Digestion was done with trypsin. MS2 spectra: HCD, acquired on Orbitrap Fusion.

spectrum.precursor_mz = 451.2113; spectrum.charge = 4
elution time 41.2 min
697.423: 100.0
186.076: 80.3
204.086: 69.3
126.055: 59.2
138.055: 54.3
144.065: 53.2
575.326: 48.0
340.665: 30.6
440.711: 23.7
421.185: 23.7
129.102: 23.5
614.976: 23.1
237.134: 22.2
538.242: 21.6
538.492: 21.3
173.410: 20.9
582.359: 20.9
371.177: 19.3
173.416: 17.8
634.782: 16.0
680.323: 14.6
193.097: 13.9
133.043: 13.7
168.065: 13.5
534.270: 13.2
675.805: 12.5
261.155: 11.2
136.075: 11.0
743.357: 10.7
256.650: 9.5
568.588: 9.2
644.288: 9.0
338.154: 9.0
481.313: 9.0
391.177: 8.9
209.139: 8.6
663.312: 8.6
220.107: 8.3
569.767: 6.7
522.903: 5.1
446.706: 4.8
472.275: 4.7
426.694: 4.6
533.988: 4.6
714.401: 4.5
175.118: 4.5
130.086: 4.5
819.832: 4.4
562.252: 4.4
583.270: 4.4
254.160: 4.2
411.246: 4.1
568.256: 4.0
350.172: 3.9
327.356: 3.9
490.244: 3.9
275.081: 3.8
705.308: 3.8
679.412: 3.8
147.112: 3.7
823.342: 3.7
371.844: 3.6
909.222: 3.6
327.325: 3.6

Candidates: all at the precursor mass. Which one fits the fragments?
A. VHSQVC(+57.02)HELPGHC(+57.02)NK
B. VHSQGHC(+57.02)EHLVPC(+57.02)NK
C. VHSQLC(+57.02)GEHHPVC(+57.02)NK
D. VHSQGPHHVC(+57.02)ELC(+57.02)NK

D

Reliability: near certain
What each peak is:
129.102	y1-H2O
130.086	y1-NH3
133.043	immonium C(cam)
147.112	y1
209.139	a2
237.134	b2
261.155	y2
421.185	y3
440.711	b8++
446.706	precursor-H2O++++
490.244	b9++
534.270	y4
568.256	y14+++
634.782	b11++
663.312	y5
675.805	y11++
743.357	b7
823.342	y6